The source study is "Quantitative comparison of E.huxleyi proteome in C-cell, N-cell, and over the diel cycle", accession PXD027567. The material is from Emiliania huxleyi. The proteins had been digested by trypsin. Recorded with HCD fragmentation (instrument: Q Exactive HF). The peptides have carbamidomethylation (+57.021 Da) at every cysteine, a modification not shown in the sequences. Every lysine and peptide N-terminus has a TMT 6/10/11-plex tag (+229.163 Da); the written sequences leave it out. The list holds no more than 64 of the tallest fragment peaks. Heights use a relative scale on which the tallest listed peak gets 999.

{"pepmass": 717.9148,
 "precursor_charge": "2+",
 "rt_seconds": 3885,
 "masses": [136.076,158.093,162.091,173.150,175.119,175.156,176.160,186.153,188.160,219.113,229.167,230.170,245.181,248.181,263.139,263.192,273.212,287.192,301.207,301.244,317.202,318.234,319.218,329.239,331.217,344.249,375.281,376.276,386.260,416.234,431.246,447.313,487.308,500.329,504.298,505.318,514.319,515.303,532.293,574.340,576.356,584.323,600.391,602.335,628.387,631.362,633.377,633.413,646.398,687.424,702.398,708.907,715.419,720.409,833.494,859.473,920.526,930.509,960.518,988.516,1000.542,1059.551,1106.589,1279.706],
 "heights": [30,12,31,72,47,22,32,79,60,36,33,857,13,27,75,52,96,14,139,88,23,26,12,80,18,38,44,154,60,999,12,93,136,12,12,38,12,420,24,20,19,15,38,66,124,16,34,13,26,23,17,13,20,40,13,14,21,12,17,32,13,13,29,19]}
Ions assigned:
376.276  y(1) +K
447.313  y(2) +A
576.356  y(3) +E
633.377  y(4) +G
720.409  y(5) +S
833.494  y(6) +I
920.526  y(7) +S
1106.589  y(9) +GE
329.239  b(1) +V
386.260  b(2) +G
515.303  b(3) +E
602.335  b(4) +S
715.419  b(5) +I
859.473  b(7) +SG
988.516  b(8) +E
1059.551  b(9) +A
702.398  y(5)-H2O
584.323  b(4)-H2O
301.244  a(1)
487.308  a(3)
574.340  a(4)
687.424  a(5)
960.518  a(8)
708.907  precursor-H2O^2+
230.170  cleaved tag
Sequence: VGESISGEAK (0.99)
Formula: C56[13C]8H109N13[15N]2O21
Monoisotopic mass: 1433.8132 Da
Matched intensity: 49%
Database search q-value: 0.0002
Neutral mass: 1433.815 Da
Order not shown by the fragments: none